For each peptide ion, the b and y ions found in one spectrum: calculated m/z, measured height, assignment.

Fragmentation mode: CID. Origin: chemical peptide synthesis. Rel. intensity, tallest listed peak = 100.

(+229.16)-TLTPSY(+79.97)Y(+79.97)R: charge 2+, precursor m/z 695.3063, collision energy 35
331.218	24	b1
418.149	4	y2
444.302	68	b2
473.659	1	y6++
545.350	82	b3
642.402	3	b4
661.178	3	y3
729.434	5	b5
748.210	24	y4
845.263	100	y5
946.311	76	y6
972.464	4	b6
1059.395	15	y7
1215.494	6	b7

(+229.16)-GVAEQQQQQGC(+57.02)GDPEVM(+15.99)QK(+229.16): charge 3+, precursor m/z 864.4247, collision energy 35
287.192	1	b1
326.189	7	y3++
375.723	2	y4++
376.276	12	y1
386.260	7	b2
457.297	10	b3
488.770	96	y6++
504.334	16	y2
546.284	5	y7++
574.795	8	y8++
586.340	16	b4
651.370	64	y3
654.810	12	y9++
683.321	45	y10++
714.398	23	b5
747.350	37	y11++
750.438	22	y4
811.379	23	y12++
842.457	39	b6
875.409	3	y13++
879.481	2	y5
939.438	8	y14++
970.516	44	b7
976.534	100	y6
1003.467	5	y15++
1067.988	4	y16++
1091.560	9	y7
1098.574	33	b8
1103.507	3	y17++
1148.582	22	y8
1226.633	41	b9
1283.654	10	b10
1308.613	4	y9
1365.634	13	y10
1443.685	9	b11
1493.693	4	y11
1500.706	4	b12
1615.733	48	b13
1841.829	2	b15
1940.897	1	b16

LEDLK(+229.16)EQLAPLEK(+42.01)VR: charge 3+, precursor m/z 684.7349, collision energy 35
243.134	2	b2
343.713	2	y5++
358.161	5	b3
392.240	19	y6++
414.755	3	b5++
427.758	5	y7++
444.293	5	y3
471.245	8	b4
479.276	8	b6++
484.300	2	y8++
543.306	21	b7++
548.330	2	y9++
573.336	9	y4
599.848	35	b8++
612.851	9	y10++
635.366	66	b9++
686.420	1	y5
740.435	5	b11++
783.472	100	y6
791.480	7	y11++
804.956	4	b12++
828.503	7	b5
848.022	5	y12++
854.509	46	y7
890.009	3	b13++
905.535	7	y13++
939.543	13	b14++
957.545	3	b6
967.594	17	y8
970.057	3	y14++
1085.604	2	b7
1095.652	3	y9
1198.688	2	b8
1224.695	1	y10
1269.725	5	b9

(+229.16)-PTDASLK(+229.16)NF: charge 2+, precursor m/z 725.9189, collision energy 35
428.271	6	b2
543.298	99	b3
562.811	10	y8++
586.358	42	b7++
614.335	8	b4
637.387	13	y3
643.379	48	b8++
701.367	6	b5
750.471	6	y4
814.451	6	b6
837.503	10	y5
908.540	100	y6
1023.567	8	y7
1124.615	4	y8

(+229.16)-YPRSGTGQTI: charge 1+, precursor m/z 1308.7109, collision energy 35
393.234	21	b1
418.230	1	y4
490.286	2	b2
519.277	1	y5
576.299	3	y6
646.387	30	b3
663.331	4	y7
733.419	12	b4
790.441	7	b5
819.432	6	y8
891.489	9	b6
916.485	100	y9
948.510	24	b7
1076.569	34	b8
1177.616	60	b9